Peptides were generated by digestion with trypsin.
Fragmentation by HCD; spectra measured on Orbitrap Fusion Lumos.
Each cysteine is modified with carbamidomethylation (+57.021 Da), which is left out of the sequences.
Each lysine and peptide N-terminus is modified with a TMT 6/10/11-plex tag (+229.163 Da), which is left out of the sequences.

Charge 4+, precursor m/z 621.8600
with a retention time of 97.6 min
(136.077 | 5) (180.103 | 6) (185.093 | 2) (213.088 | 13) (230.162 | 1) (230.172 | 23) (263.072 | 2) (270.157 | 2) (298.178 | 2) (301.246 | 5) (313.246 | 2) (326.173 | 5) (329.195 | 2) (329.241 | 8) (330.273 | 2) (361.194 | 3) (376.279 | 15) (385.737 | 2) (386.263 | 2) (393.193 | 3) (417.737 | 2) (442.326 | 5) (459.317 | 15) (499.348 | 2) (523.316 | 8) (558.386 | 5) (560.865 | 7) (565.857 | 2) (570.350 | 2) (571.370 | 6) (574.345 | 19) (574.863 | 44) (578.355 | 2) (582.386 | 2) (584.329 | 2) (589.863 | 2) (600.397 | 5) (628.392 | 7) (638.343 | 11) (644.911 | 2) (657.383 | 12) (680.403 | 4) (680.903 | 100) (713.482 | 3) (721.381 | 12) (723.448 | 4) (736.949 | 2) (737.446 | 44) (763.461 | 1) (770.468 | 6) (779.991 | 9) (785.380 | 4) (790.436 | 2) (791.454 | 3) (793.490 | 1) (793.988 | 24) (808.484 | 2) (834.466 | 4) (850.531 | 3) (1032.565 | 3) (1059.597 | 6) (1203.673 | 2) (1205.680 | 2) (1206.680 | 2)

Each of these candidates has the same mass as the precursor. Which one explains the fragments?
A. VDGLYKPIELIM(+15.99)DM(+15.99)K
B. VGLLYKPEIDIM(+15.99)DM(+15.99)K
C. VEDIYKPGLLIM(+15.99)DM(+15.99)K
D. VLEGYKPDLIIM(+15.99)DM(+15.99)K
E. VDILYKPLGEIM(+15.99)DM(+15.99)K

Choose D, VLEGYKPDLIIM(+15.99)DM(+15.99)K. Looking at matched b and y ions, we get 9 for A, 10 for B, 10 for C, 15 for D and 8 for E.

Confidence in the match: 99%
Peak assignments: y1 at 376.279 | y2 at 523.316 | y3 at 638.343 | y4 at 785.380 | y4++ at 393.193 | b1 at 329.241 | b2 at 442.326 | b3 at 571.370 | b4 at 628.392 | b5 at 791.454 | b6++ at 574.863 | b8++ at 680.903 | b9++ at 737.446 | b10++ at 793.988 | b11++ at 850.531 | y2-CH4SO at 459.317 | y3-CH4SO at 574.345 | y4-CH4SO at 721.381 | y4-CH4SO++ at 361.194 | y5-CH4SO at 834.466 | b6-H2O++ at 565.857 | a1 at 301.246 | a4 at 600.397 | a5 at 763.461 | internal-PD-CO at 185.093 | internal-PD at 213.088 | internal-M(+15.99)D at 263.072 | internal-PDL at 326.173 | internal-KPD at 570.350 | internal-GYK at 578.355 | imm Y at 136.077 | whole tag at 230.172